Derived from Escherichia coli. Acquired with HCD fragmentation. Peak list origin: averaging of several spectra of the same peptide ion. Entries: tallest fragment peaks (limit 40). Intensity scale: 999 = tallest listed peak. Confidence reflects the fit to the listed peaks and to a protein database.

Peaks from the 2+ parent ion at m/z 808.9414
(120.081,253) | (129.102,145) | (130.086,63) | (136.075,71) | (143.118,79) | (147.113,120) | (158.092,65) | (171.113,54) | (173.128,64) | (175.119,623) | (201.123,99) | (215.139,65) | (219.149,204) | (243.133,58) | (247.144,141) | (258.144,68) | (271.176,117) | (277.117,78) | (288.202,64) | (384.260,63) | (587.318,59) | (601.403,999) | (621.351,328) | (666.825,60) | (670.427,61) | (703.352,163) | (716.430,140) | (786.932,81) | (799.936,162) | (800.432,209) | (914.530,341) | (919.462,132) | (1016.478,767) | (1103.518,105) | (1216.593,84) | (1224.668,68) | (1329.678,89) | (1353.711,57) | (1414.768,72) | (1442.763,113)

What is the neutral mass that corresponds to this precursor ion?
Evaluating 2 × (m/z − 1.00728) gives 1615.868 Da.

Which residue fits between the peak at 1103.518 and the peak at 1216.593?
Difference 113.075, in line with leucine or isoleucine (L/I) (residue mass 113.084).

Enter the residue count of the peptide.
14 residues long.

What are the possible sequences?
VFEGNRPTN(+0.98)SILLR, near certain

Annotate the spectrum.
| m/z | ion |
|---|---|
| 601.403 | y5 |
| 1016.478 | b9 |
| 175.119 | y1 |
| 914.530 | y8 |
| 621.351 | y11++ |
| 120.081 | Imm-F |
| 800.432 | parent-H2O++ isotope |
| 219.149 | a2 |
| 703.352 | b6 |
| 799.936 | parent-H2O++ |
| 247.144 | b2 |
| 716.430 | y6 |
| 271.176 | y2-NH3 |
| 1442.763 | b13 |
| 1103.518 | b10 |
| 201.123 | int. SI |
| 1329.678 | b12 |
| 1216.593 | b11 |
| 277.117 | int. FE |
| 1414.768 | a13 |
| 1224.668 | y11-NH3 |
| 158.092 | y1-NH3 |
| 288.202 | y2 |
| 173.128 | int. SI-CO |
| 384.260 | y3-NH3 |
| 1353.711 | y12-NH3 |

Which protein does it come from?
Glucose-6-phosphate isomerase (pgi, P0A6T1), residues 462 to 475.

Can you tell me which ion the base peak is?
Ion: y5. m/z: 601.403. Corresponds to the last 5 residues (SILLR), charge 1+.